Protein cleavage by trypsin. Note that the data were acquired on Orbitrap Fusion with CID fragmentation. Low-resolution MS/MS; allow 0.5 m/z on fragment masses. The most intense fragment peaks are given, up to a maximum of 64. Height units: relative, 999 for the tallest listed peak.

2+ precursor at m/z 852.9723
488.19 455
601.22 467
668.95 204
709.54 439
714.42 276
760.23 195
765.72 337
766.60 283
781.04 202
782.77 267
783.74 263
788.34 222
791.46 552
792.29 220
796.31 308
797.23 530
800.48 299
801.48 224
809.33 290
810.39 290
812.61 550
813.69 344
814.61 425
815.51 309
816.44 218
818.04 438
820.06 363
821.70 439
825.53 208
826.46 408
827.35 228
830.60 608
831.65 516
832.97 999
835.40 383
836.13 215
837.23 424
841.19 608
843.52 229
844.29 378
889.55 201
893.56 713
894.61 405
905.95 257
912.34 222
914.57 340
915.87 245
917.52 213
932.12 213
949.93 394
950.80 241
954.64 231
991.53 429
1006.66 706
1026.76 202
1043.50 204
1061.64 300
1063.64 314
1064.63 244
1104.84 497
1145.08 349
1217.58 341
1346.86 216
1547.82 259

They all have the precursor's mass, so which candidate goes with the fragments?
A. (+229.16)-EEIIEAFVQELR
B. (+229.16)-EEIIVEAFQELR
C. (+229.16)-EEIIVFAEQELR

The answer is A, (+229.16)-EEIIEAFVQELR.

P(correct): 0.99
Interpreted peaks:
791.46 → y6
1104.84 → y9
601.22 → b3
488.19 → b2
991.53 → y8
844.29 → parent-H2O 2+
1217.58 → y10
914.57 → b6
1061.64 → b7
714.42 → b4
843.52 → b5
792.29 → y6 13C
1346.86 → y11
825.53 → b5-H2O
1043.50 → b7-H2O